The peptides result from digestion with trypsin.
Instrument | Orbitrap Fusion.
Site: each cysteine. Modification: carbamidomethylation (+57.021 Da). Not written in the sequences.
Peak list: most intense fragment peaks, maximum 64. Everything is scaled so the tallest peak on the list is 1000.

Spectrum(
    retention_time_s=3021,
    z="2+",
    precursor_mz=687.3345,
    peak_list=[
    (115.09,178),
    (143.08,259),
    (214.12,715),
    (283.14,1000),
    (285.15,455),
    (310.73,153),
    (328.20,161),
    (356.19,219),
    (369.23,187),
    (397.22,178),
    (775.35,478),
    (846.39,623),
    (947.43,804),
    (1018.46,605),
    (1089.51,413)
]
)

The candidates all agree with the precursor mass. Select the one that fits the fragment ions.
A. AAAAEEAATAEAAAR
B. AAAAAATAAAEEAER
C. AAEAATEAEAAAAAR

Answer B: AAAAAATAAAEEAER. Totals of matched b and y ions: 4 for A, 9 for B and 1 for C.

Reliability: 99%
Ion assignments: 775.35 y7+, 846.39 y8+, 947.43 y9+, 1018.46 y10+, 1089.51 y11+, 143.08 b2+, 214.12 b3+, 285.15 b4+, 356.19 b5+, 115.09 a2+